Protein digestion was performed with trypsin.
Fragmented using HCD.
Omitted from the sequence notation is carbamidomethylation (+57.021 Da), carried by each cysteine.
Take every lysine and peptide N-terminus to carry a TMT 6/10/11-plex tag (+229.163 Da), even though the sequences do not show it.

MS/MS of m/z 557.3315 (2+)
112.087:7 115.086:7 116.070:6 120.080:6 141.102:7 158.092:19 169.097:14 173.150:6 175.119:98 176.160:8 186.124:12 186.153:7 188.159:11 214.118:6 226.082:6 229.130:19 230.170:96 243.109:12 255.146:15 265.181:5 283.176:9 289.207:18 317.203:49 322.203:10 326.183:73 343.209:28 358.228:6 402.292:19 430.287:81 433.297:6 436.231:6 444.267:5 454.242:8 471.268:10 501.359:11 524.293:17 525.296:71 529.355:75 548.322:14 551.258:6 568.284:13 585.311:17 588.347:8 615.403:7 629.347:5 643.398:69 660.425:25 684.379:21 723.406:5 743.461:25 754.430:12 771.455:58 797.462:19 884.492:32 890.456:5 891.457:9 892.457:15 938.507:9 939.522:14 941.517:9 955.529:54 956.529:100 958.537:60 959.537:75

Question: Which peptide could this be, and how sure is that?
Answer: SLAAAAGPAR
Estimated confidence: very high

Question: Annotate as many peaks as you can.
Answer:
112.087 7 Imm-R-NH3
115.086 7 unassigned
116.070 6 unassigned
120.080 6 unassigned
141.102 7 unassigned
158.092 19 y1-NH3
169.097 14 unassigned
173.150 6 unassigned
175.119 98 y1
176.160 8 unassigned
186.124 12 unassigned
186.153 7 unassigned
188.159 11 unassigned
214.118 6 int AAA
226.082 6 unassigned
229.130 19 y2-NH3
230.170 96 tag ion
243.109 12 unassigned
255.146 15 unassigned
265.181 5 unassigned
283.176 9 unassigned
289.207 18 a1
317.203 49 b1
322.203 10 unassigned
326.183 73 y3-NH3
343.209 28 y3
358.228 6 unassigned
402.292 19 a2
430.287 81 b2
433.297 6 unassigned
436.231 6 unassigned
444.267 5 unassigned
454.242 8 y5-NH3
471.268 10 y5
501.359 11 unassigned
524.293 17 unassigned
525.296 71 unassigned
529.355 75 unassigned
548.322 14 precursor-H2O²⁺
551.258 6 unassigned
568.284 13 unassigned
585.311 17 unassigned
588.347 8 unassigned
615.403 7 a5
629.347 5 unassigned
643.398 69 b5
660.425 25 unassigned
684.379 21 y8
723.406 5 unassigned
743.461 25 a7
754.430 12 unassigned
771.455 58 b7
797.462 19 y9
884.492 32 unassigned
890.456 5 unassigned
891.457 9 unassigned
892.457 15 unassigned
938.507 9 unassigned
939.522 14 unassigned
941.517 9 unassigned
955.529 54 unassigned
956.529 100 unassigned
958.537 60 unassigned
959.537 75 unassigned